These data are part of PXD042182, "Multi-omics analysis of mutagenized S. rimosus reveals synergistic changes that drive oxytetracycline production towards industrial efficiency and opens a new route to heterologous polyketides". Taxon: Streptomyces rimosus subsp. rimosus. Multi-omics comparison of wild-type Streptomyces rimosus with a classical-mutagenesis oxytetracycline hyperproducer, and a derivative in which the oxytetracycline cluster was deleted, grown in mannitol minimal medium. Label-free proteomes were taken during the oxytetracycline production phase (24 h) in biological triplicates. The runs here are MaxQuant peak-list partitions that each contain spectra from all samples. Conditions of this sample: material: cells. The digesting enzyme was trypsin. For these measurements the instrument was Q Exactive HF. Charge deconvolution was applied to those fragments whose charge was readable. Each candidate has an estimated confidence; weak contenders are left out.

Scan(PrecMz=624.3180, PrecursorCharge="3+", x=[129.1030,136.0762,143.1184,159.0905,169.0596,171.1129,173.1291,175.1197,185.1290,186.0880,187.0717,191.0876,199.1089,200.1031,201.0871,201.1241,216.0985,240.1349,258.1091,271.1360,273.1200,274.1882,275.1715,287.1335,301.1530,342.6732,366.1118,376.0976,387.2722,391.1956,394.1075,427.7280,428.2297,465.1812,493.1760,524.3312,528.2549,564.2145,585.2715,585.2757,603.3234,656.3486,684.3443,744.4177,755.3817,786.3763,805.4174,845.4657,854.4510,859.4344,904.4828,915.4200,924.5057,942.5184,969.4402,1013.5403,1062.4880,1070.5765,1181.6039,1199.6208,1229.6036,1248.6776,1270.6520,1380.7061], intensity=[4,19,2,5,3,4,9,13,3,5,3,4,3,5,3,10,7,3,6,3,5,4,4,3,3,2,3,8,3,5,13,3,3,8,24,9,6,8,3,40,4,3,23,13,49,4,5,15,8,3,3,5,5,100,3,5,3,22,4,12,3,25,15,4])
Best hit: LSGQSQAEGAPTGYHLVR, probability 99%
Calculated monoisotopic mass: 1869.9333 Da
Explained intensity: 51%
Cleavages seen: 11 of 17
Observed mass: 1869.932 Da
Annotation:
- 942.5184: y8+
- 1070.5765: y10+
- 136.0762: imm. Y
- 1270.6520: y12+
- 845.4657: y7+
- 175.1197: y1+
- 744.4177: y6+
- 1199.6208: y11+
- 201.1241: b2+
- 173.1291: a2+
- 524.3312: y4+
- 216.0985: int(QS)
- 258.1091: int(AEG)
- 200.1031: int(QA)
- 924.5057: y8-H2O+
- 273.1200: int(SGQ)
- 186.0880: int(GQ)
- 171.1129: int(PT-CO)
- 1181.6039: y11-H2O+
- 1380.7061: y13-H2O+
- 274.1882: y2+
- 187.0717: int(EG)
- 201.0871: int(AE)
- 387.2722: y3+
- 199.1089: int(PT)
- 240.1349: b3-H2O+
- 169.0596: int(EG-H2O)
- 287.1335: int(SQA)